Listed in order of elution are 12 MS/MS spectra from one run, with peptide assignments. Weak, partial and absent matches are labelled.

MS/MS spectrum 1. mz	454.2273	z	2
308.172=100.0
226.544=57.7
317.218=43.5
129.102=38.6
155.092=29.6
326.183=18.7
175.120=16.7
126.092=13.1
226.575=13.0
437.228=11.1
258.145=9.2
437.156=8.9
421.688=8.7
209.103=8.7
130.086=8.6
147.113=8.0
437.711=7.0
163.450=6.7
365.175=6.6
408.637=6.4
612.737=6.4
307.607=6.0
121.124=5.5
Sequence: not identified

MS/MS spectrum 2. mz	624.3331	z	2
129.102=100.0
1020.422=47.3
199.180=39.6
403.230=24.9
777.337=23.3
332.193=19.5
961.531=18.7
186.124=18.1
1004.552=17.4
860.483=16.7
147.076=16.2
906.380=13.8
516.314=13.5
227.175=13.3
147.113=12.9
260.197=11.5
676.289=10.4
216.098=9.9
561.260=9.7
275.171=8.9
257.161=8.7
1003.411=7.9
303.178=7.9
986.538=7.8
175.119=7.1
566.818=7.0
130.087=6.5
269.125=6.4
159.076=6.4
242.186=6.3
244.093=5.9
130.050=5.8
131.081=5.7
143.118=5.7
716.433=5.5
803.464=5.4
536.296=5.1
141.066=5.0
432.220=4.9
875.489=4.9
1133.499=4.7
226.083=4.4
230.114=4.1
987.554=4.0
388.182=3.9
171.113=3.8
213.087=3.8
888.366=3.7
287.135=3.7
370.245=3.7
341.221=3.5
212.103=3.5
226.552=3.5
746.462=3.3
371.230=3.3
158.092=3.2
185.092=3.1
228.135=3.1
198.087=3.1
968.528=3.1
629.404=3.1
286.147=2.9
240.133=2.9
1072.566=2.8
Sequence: no reliable match
A peptide near this m/z would explain some peaks: LLNETDEEQR [z=2] - 175.12 -> y1, 227.18 -> b2, 303.18 -> y2, 341.22 -> b3, 432.22 -> y3, 561.26 -> y4, 676.29 -> y5, 777.34 -> y6, 906.38 -> y7, 1020.42 -> y8

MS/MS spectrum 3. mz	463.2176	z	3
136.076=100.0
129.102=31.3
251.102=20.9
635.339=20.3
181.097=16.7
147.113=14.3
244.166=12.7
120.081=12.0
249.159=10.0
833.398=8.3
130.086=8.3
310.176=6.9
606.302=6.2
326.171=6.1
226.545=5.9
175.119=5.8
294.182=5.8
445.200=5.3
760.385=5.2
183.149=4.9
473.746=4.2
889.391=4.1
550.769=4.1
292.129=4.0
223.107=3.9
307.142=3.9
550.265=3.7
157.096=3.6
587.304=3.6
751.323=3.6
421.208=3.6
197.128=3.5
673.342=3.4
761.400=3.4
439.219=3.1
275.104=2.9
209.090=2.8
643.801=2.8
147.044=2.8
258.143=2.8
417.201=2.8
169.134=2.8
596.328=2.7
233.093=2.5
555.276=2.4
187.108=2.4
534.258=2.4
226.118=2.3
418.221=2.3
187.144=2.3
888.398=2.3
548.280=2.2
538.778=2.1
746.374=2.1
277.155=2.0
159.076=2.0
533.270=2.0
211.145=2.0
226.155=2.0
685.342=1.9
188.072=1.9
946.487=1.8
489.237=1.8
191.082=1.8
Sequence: DYYLGNKEEEK [0.70]; other [0.30]
Fragment ions: 129.10 -> y1-18, 130.09 -> y1-17, 136.08 -> Y immonium, 147.11 -> y1, 251.10 -> a2, 258.14 -> y2-18, 417.20 -> y7^2, 473.75 -> y8^2, 555.28 -> y9^2, 833.40 -> y7, 946.49 -> y8

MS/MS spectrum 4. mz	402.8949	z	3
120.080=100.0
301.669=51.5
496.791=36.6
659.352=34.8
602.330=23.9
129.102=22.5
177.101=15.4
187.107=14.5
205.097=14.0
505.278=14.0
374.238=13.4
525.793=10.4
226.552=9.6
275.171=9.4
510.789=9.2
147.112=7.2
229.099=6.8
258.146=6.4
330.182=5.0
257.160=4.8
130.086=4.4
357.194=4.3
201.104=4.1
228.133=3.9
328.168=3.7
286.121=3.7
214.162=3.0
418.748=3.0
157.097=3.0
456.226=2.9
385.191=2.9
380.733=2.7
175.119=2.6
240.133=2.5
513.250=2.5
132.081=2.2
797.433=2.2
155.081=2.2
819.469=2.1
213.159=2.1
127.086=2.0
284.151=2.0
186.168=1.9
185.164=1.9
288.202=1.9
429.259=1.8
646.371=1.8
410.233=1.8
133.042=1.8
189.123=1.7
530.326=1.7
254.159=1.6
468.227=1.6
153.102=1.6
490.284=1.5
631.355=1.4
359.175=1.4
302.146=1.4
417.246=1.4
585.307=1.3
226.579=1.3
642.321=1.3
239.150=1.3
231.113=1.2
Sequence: no reliable match

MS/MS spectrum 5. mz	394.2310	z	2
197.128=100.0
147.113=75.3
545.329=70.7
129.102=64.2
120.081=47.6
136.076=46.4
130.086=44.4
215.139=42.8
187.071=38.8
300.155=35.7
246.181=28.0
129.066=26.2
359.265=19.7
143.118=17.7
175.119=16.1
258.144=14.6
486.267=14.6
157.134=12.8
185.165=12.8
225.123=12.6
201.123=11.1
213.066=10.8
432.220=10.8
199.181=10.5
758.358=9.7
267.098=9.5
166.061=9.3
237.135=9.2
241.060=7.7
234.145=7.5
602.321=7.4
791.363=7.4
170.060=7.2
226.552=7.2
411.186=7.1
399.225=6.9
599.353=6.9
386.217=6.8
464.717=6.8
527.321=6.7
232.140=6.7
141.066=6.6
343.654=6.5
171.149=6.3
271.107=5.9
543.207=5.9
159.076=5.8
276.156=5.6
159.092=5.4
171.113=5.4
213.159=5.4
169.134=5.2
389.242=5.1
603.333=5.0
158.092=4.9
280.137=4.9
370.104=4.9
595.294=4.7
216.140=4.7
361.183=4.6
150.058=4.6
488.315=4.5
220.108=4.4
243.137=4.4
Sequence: EIGELVK [0.85]; other [0.15]
Protein's organism: Fervidobacterium pennivorans
Fragment ions: 129.10 -> y1-18, 130.09 -> y1-17, 147.11 -> y1, 215.14 -> a2, 216.14 -> a2 iso1, 225.12 -> b2-18, 246.18 -> y2, 300.16 -> b3, 359.27 -> y3, 399.23 -> int GELV, 411.19 -> b4-18, 527.32 -> y5-18, 545.33 -> y5

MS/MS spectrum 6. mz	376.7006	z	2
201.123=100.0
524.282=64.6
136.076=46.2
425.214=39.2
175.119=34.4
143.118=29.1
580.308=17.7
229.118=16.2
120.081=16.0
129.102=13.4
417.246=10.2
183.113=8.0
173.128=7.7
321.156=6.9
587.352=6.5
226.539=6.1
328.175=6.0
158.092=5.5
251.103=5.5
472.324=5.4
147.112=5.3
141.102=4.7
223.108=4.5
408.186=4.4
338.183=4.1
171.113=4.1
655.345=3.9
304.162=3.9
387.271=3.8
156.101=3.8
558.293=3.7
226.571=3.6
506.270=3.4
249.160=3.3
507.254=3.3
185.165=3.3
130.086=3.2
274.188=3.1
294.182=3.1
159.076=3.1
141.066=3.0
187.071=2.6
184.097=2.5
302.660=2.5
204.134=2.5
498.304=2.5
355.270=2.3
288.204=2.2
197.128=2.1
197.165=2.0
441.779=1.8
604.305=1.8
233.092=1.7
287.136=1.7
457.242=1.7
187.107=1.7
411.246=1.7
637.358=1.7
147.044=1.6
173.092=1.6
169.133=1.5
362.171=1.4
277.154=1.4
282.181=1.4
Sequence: no reliable match

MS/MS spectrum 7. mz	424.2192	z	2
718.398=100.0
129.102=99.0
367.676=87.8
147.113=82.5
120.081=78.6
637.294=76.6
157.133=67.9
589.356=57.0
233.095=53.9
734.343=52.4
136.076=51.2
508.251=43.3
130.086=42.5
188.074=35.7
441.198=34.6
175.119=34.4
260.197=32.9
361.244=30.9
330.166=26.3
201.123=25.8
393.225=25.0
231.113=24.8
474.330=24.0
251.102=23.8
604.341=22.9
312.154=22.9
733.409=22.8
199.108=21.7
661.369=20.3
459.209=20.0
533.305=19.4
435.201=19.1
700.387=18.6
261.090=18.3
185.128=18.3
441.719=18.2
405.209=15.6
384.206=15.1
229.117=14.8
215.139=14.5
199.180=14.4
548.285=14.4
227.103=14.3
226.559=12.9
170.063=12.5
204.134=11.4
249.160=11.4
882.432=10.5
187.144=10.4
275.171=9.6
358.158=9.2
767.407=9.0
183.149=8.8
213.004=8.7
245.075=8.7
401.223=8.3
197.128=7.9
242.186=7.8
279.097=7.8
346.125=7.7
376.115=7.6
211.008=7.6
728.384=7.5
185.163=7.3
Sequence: LPEDFAR [0.85]; other [0.15]
Protein's organism: Fervidobacterium pennivorans
Fragment ions: 120.08 -> F immonium, 175.12 -> y1, 183.15 -> a2, 367.68 -> y6^2, 393.23 -> y3, 508.25 -> y4, 637.29 -> y5, 734.34 -> y6
Probably mixed in: AIILC[Carbamidomethyl]AGK [z=2] - 147.11 -> y1, 185.13 -> b2, 204.13 -> y2, 275.17 -> y3, 435.20 -> y4, 548.29 -> y5, 661.37 -> y6

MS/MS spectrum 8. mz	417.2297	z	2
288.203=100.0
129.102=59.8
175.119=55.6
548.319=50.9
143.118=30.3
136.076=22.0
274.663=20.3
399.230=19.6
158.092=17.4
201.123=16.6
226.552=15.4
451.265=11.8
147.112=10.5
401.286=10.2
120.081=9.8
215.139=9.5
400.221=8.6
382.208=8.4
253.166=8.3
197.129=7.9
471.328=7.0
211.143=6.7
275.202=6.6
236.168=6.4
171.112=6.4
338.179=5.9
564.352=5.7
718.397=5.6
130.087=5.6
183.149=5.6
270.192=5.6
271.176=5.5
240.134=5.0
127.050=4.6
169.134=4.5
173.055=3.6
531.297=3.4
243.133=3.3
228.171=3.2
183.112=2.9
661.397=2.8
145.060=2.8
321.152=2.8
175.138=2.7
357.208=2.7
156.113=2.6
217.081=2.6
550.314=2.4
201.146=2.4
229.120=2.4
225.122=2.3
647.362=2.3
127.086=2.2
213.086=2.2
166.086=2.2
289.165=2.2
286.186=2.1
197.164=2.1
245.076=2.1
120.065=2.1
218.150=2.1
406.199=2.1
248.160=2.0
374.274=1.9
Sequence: GDLPLYR [0.85]; other [0.15]
Protein's organism: Fervidobacterium pennivorans
Fragment ions: 136.08 -> Y immonium, 145.06 -> a2, 158.09 -> y1-17, 173.06 -> b2, 175.12 -> y1, 274.66 -> y4^2, 321.15 -> y2-17, 338.18 -> y2, 451.27 -> y3, 531.30 -> y4-17, 548.32 -> y4, 661.40 -> y5

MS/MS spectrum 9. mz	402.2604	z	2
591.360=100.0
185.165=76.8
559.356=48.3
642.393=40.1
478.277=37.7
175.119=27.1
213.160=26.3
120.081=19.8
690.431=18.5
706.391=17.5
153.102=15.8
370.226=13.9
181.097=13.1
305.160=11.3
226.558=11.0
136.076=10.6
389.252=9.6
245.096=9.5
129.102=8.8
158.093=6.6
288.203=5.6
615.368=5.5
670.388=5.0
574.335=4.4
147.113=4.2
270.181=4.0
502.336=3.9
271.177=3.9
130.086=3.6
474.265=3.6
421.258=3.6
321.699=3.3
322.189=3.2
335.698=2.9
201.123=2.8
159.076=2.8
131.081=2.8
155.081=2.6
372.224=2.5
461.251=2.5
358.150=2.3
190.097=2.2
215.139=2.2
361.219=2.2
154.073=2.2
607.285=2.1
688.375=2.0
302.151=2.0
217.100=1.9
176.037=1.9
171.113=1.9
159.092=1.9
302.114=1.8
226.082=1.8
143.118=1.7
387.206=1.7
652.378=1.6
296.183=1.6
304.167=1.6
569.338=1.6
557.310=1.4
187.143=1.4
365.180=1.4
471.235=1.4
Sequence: IVIGVFR [0.95]
Protein's organism: Fervidobacterium pennivorans
Fragment ions: 120.08 -> F immonium, 143.12 -> int IG-28, 158.09 -> y1-17, 171.11 -> int IG, 175.12 -> y1, 185.17 -> a2, 213.16 -> b2, 270.18 -> int VIG, 296.18 -> y5^2, 304.17 -> int GVF, 305.16 -> y2-17, 322.19 -> y2, 421.26 -> y3, 461.25 -> y4-17, 478.28 -> y4, 574.34 -> y5-17, 591.36 -> y5, 690.43 -> y6

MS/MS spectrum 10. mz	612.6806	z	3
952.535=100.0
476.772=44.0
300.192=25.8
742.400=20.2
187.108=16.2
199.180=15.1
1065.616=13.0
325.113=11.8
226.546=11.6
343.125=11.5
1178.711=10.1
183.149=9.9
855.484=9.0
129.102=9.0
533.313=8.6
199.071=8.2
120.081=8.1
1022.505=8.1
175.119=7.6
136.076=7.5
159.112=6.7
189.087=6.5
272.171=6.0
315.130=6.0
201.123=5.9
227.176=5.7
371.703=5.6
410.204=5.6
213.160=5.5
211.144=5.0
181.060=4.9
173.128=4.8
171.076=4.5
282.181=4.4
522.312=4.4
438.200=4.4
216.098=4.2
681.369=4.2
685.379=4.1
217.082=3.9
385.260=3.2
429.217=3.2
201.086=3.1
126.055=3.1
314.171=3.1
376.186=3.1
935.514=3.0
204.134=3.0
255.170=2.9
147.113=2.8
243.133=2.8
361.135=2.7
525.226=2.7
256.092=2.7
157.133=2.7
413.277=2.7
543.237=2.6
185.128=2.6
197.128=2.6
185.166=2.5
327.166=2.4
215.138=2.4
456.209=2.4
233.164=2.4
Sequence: no reliable match
A peptide near this m/z would explain some peaks: ESGSISVLLPIGYHLPR [z=3] - 175.12 -> y1, 217.08 -> b2, 272.17 -> y2, 361.14 -> b4, 522.31 -> y4, 685.38 -> y5, 742.40 -> y6, 855.48 -> y7, 952.54 -> y8, 1065.62 -> y9, 1178.71 -> y10

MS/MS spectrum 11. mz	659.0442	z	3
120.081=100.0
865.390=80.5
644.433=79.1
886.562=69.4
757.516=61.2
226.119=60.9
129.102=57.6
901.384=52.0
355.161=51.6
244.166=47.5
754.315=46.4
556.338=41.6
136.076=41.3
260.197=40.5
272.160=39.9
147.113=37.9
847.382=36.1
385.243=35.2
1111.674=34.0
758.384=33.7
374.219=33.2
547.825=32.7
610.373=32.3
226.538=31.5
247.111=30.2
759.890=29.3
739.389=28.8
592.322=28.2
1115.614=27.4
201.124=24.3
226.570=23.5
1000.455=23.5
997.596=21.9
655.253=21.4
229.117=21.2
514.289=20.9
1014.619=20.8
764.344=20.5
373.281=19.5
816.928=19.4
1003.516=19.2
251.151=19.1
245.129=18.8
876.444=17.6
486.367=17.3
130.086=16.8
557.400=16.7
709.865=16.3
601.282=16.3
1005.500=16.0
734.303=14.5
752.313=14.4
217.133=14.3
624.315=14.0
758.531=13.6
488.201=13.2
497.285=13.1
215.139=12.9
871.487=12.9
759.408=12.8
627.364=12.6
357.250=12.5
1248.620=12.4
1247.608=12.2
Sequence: HVLFIHLPFLPEQVASK [0.60]; other [0.40]
Fragment ions: 120.08 -> F immonium, 129.10 -> y1-18, 130.09 -> y1-17, 147.11 -> y1, 374.22 -> b6^2, 497.29 -> b4, 610.37 -> b5, 871.49 -> y8, 1115.61 -> y10
Probably mixed in: IDDKEYTPQEISALILK [z=3] - 229.12 -> b2, 260.20 -> y2, 373.28 -> y3, 486.37 -> y4, 557.40 -> y5, 601.28 -> b5, 644.43 -> y6, 757.52 -> y7, 764.34 -> b6, 865.39 -> b7, 886.56 -> y8, 1014.62 -> y9, 1111.67 -> y10

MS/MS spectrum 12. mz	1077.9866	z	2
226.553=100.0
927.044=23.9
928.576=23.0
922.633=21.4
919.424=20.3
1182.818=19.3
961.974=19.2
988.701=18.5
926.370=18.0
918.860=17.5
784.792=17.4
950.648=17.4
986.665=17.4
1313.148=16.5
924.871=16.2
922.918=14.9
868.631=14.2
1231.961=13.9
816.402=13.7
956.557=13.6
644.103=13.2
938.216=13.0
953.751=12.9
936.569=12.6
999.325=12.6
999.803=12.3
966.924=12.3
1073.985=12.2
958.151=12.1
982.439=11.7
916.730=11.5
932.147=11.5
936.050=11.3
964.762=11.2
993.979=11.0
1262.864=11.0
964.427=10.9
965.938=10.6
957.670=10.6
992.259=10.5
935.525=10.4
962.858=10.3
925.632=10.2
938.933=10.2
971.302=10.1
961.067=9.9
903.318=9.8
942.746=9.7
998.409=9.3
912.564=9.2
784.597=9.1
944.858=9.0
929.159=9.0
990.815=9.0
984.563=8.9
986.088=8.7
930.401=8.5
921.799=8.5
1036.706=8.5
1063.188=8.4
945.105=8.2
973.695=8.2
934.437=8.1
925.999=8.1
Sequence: unidentified

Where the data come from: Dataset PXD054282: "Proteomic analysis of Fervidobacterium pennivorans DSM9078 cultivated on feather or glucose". The origin of the sample is Fervidobacterium pennivorans DSM 9078. Sample conditions: strain: DSM 9078; genome: CP003260. Digestion: trypsin. Acquired on Orbitrap Exploris 480.